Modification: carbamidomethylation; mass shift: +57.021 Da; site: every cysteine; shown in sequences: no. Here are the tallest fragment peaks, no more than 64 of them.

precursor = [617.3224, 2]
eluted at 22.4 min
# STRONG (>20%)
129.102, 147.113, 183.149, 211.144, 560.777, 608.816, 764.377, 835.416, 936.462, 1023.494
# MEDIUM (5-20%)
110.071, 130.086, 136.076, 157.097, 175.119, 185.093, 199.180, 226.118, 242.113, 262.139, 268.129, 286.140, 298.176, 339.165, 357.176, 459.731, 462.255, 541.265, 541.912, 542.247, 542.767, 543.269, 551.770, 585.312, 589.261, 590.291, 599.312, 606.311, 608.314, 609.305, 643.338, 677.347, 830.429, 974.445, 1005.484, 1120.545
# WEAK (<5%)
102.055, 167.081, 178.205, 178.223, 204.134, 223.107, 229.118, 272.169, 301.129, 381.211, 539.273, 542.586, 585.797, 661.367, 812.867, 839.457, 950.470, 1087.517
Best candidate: LPSTASAGSSLDK (confidence 0.99)
PTMs: none; Chemical formula: C51H88N14O21; Monoisotopic mass: 1232.6248 Da; Bond coverage: 10 of 12; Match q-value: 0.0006; Observed mass: 1232.630 Da; Cleavage: one end was not made by the enzyme
Explained peaks: 147.113 y_1, 262.139 y_2, 462.255 y_4, 606.311 y_6, 677.347 y_7, 764.377 y_8, 835.416 y_9, 936.462 y_10, 1023.494 y_11, 1120.545 y_12, 560.777 y_12++, 211.144 b_2, 298.176 b_3, 1087.517 b_12, 129.102 y_1-H2O, 130.086 y_1-NH3, 459.731 y_10-H2O++, 1005.484 y_11-H2O, 551.770 y_12-H2O++, 381.211 b_4-H2O, 183.149 a_2, 608.314 p-H2O++, 157.097 internal PS-CO, 167.081 internal PS-H2O, 185.093 internal PS, 229.118 internal LD, 268.129 internal PST-H2O, 286.140 internal PST, 357.176 internal PSTA, 608.816 p-H2O++ isotope

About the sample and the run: Sample details: run type: standard; material: synthetic tryptic peptide pool. Mass spectrometer Orbitrap Fusion ETD, fragmentation HCD. Source: synthetic peptides.